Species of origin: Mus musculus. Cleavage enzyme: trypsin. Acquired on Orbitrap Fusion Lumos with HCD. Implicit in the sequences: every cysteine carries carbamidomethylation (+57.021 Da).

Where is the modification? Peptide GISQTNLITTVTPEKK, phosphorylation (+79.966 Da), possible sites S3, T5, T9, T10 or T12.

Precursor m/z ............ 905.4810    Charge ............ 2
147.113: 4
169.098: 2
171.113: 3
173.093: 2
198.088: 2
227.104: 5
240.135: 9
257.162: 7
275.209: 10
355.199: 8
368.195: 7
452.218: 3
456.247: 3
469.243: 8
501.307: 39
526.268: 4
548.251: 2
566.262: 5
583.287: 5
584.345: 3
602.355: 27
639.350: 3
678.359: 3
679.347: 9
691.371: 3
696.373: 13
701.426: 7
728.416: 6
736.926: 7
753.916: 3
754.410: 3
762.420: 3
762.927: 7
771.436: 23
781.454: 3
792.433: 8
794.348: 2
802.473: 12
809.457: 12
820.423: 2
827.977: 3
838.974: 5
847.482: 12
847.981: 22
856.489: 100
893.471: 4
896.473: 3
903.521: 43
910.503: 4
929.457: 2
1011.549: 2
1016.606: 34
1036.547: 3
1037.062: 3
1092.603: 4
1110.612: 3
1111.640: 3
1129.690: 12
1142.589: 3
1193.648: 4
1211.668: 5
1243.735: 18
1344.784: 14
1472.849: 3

Agreement with y13++ at 736.926, y12 at 1344.784 and y13 at 1472.849 is found for S3 but not for T5. S3, not T9, is consistent with y8 at 903.521, y9 at 1016.606 and y11 at 1243.735. The fragment evidence, y8 at 903.521, y9 at 1016.606 and y11 at 1243.735, agrees with S3 but not with T10. It is on S3, making the peptide GIS(+79.97)QTNLITTVTPEKK.

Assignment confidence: 0.99
Assignments: 147.113 y1; 275.209 y2; 501.307 y4; 602.355 y5; 701.426 y6; 802.473 y7; 903.521 y8; 1016.606 y9; 1129.690 y10; 1243.735 y11; 1344.784 y12; 1472.849 y13; 736.926 y13++; 820.423 y14++; 171.113 b2; 794.348 b7; 584.345 y5-H2O; 728.416 y13-NH3++; 771.436 y14-H3PO4++; 827.977 y15-H3PO4++; 240.135 b3-H3PO4; 368.195 b4-H3PO4; 469.243 b5-H3PO4; 583.287 b6-H3PO4; 696.373 b7-H3PO4; 809.457 b8-H3PO4; 910.503 b9-H3PO4; 1011.549 b10-H3PO4; 1211.668 b12-H3PO4; 856.489 precursor-H3PO4++; 896.473 precursor-H2O++; 227.104 internal PE; 355.199 internal PEK; 456.247 internal TPEK